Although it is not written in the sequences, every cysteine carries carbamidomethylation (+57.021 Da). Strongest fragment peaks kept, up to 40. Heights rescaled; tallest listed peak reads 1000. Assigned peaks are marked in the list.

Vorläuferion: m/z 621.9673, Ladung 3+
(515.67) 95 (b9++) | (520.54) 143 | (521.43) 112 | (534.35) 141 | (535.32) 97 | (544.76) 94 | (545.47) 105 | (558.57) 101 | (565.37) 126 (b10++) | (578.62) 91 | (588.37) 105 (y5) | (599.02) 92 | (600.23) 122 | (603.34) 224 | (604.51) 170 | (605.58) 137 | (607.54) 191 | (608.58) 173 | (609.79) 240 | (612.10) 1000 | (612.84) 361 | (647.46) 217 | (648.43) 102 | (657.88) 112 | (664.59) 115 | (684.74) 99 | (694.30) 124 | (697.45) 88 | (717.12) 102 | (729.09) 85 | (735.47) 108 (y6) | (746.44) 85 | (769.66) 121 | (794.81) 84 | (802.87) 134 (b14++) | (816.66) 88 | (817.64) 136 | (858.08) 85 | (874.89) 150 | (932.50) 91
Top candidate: [Delta:H(2)C(2)]-ERTGNDAMEVFEQALK
Match confidence: 35%
Also possible: something unlisted (65%)
Precursor neutral mass: 1862.880 Da

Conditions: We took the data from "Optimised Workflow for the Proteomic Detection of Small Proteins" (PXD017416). Biological source: Bacillus subtilis subsp. subtilis str. 168. The sample: strain: 168 trp+; material: cells (intracellular proteins); extract: Lys-C digest; method: LTQ Orbitrap Elite, CID. Fragmentation: CID. Fragment tolerance: 0.5 m/z.